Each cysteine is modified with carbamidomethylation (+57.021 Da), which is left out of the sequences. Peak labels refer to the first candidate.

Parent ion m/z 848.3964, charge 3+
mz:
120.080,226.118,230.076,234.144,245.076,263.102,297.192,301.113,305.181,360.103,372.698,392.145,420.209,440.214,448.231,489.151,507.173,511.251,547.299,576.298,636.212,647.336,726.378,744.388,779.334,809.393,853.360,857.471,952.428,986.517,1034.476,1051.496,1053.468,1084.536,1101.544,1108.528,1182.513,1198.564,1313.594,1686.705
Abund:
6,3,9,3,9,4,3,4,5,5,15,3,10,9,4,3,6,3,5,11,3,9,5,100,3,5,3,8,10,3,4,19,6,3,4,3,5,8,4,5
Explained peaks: 120.080 -> Imm-F; 226.118 -> internal PAG; 234.144 -> y2; 245.076 -> internal DE; 263.102 -> internal FD; 305.181 -> y3; 360.103 -> internal DED; 372.698 -> y8++; 392.145 -> internal FDE; 420.209 -> y4; 440.214 -> internal PAGVD; 448.231 -> internal PHNV; 507.173 -> internal FDED; 511.251 -> internal PAGVDA; 547.299 -> internal PHNVV; 576.298 -> y6; 647.336 -> y7; 726.378 -> y8-H2O; 744.388 -> y8; 857.471 -> y9; 986.517 -> y10; 1101.544 -> y11
Best hit: NNAGFPHNVVFDEDEIPAGVDASK with an M+1 precursor
How sure: 90%
Other contenders: -
Precursor neutral mass: 2542.167 Da (M+1 peak); Residues whose order the peaks leave open: N1-E13, G19-V20, S23-K24

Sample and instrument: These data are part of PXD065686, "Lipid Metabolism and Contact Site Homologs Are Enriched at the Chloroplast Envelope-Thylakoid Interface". Source organism: Lathyrus oleraceus. The study asks how lipids move from the chloroplast envelope to the thylakoid membrane, testing for direct membrane contacts. Pea chloroplast membranes were split into inner envelope and thylakoid fractions and then separated on continuous sucrose gradients. Serial gradient fractions were profiled by proteomics to find proteins enriched in an intermediate-density membrane population. Conditions of this sample: material: chloroplast membrane fraction; extract: sucrose gradient membrane fraction, in-gel tryptic digest. The proteins underwent trypsin digestion. Measurements were performed with Orbitrap Eclipse as the instrument.